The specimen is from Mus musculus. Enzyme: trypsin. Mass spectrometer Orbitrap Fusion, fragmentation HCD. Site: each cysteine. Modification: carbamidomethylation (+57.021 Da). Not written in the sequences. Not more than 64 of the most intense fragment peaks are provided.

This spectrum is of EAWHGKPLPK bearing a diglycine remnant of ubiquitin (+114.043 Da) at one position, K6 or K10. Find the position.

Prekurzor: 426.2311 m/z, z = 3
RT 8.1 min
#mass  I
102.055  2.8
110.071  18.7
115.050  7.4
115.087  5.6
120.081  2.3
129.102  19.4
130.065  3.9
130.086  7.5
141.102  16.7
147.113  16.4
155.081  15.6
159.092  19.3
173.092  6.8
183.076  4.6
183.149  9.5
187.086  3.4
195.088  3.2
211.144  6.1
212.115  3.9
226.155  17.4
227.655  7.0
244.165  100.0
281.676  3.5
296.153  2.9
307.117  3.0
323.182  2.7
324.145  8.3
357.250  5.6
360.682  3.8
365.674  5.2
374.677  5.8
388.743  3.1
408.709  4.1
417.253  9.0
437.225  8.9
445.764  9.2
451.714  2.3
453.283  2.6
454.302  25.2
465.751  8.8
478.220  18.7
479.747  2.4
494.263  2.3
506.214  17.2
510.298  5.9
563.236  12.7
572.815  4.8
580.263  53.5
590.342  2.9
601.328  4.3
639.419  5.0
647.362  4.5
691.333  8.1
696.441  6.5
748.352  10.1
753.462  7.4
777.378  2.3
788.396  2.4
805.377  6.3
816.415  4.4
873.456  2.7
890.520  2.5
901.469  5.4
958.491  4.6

EAWHGK[GG]PLPK, with K6 as the site. For y1 at 147.113, y2 at 244.165 and y4 at 454.302, K6 gives a match and placement on K10 gives none.

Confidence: secure
Ion assignments:
102.055,a1
110.071,imm. H
129.102,y1-H2O
130.086,y1-NH3
147.113,y1
159.092,imm. W
173.092,a2
183.076,b2-H2O
183.149,int(PL-CO)
195.088,int(HG)
211.144,int(PL)
226.155,y2-H2O
227.655,y4++
244.165,y2
296.153,int(WH-CO)
324.145,int(WH)
357.250,y3
437.225,int(HGK[GG])
445.764,y7++
451.714,b7-H2O++
453.283,int(K[GG]PL)
454.302,y4
506.214,b4-H2O
563.236,b5-H2O
696.441,y5
753.462,y6
805.377,b6-H2O
890.520,y7